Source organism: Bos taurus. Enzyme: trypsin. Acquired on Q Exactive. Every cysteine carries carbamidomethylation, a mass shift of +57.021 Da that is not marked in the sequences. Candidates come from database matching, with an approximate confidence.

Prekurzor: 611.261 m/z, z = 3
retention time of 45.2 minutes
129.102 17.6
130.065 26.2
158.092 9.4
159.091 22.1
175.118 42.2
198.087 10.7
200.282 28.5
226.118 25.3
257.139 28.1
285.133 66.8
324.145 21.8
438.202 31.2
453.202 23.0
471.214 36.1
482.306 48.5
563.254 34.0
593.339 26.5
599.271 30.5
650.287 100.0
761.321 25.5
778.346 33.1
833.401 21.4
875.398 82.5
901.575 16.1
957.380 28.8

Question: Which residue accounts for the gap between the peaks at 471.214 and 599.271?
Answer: The separation is 128.057, consistent with glutamine (Q) at residue mass 128.059.

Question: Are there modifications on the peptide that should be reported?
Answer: No.

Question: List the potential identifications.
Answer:
1. HFWQQDDPQSSWDR (very strong)

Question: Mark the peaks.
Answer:
| m/z | ion |
|---|---|
| 158.092 | y1-NH3 |
| 159.091 | imm W |
| 175.118 | y1 |
| 226.118 | int(PQ) |
| 257.139 | a2 |
| 285.133 | b2 |
| 438.202 | y7²⁺ |
| 453.202 | b3-H2O |
| 471.214 | b3 |
| 563.254 | y4 |
| 599.271 | b4 |
| 650.287 | y5 |
| 761.321 | y6-NH3 |
| 778.346 | y6 |
| 875.398 | y7 |
| 957.380 | b7 |

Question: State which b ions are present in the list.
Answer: b2, b3, b4 and b7.

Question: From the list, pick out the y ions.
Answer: y1, y4, y5, y6 and y7.

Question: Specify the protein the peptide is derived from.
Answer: Apolipoprotein A-I (APOA1, P15497), residues 20 to 33.